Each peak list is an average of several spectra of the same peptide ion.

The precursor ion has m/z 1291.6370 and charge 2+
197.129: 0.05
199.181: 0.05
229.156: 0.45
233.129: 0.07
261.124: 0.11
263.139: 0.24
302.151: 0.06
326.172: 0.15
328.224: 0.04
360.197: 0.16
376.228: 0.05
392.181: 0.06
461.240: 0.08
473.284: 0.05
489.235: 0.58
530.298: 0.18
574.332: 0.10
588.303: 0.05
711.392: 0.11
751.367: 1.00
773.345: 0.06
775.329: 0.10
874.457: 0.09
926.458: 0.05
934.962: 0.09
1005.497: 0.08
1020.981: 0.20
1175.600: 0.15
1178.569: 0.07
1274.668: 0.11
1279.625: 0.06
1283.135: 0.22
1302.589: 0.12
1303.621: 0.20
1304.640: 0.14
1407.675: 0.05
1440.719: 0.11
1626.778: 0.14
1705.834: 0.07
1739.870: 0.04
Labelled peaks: y3 (360.197), y4 (473.284), y5 (574.332), y6 (711.392), y7 (874.457), y8 (1005.497), y10 (1175.600), y12 (1440.719), y14 (1626.778), y15 (1739.870), y16++ (934.962), y18++ (1020.981), y21++ (1178.569), b3 (328.224), b12 (1279.625), b13 (1407.675), y16-NH3++ (926.458), a2 (199.181), prec-NH3++ (1283.135), GLM internal (302.151)
Peptide: IITVDGDEIGEHQGLMYHTLGQR [very strong]
Chemical formula: C111H176N32O37S
Bonds covered: 15 of 22
Protein match: tRNA-specific 2-thiouridylase MnmA (mnmA, P25745)
Protein positions: 221-243
Organism: Escherichia coli

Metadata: Derived from Escherichia coli. How were the ions fragmented? By HCD.